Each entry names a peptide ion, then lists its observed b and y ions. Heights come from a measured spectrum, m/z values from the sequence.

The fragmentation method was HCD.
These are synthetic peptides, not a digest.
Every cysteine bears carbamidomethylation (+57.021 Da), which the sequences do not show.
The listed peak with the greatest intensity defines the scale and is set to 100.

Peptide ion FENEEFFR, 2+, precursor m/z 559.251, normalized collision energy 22
	(175.119, 6) = y1+
	(277.118, 65) = b2+
	(322.187, 10) = y2+
	(391.161, 9) = b3+
	(421.196, 8) = y6++
	(469.256, 13) = y3+
	(485.717, 4) = y7++
	(520.204, 8) = b4+
	(598.298, 22) = y4+
	(649.246, 4) = b5+
	(727.341, 17) = y5+
	(796.315, 2) = b6+
	(841.384, 100) = y6+
	(943.383, 1) = b7+
	(970.427, 13) = y7+

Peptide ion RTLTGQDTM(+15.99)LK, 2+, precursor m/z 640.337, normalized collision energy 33
	(147.113, 42) = y1+
	(258.156, 3) = b2+
	(260.197, 37) = y2+
	(329.188, 4) = b6++
	(371.240, 10) = b3+
	(386.701, 8) = b7++
	(407.232, 8) = y3+
	(437.225, 18) = b8++
	(472.288, 17) = b4+
	(508.280, 26) = y4+
	(510.743, 4) = b9++
	(529.309, 8) = b5+
	(623.307, 4) = y5+
	(657.368, 23) = b6+
	(772.395, 100) = b7+
	(808.387, 2) = y7+
	(873.442, 33) = b8+
	(909.435, 2) = y8+
	(1020.478, 29) = b9+
	(1022.519, 1) = y9+
	(1123.566, 2) = y10+
	(1133.562, 9) = b10+

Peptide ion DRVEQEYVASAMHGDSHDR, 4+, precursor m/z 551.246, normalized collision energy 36
	(175.119, 29) = y1+
	(272.135, 9) = b2+
	(290.146, 3) = y2+
	(314.656, 2) = b5++
	(371.204, 3) = b3+
	(379.177, 4) = b6++
	(412.176, 46) = y7++
	(427.205, 2) = y3+
	(477.696, 13) = y8++
	(500.246, 32) = b4+
	(513.215, 12) = y9++
	(514.237, 31) = y4+
	(556.731, 25) = y10++
	(592.249, 48) = y11++
	(628.305, 32) = b5+
	(641.783, 19) = y12++
	(686.285, 58) = y6+
	(723.315, 7) = y13++
	(757.348, 100) = b6+
	(823.344, 48) = y7+
	(920.411, 30) = b7+
	(954.385, 14) = y8+
	(1112.454, 7) = y10+
	(1183.491, 4) = y11+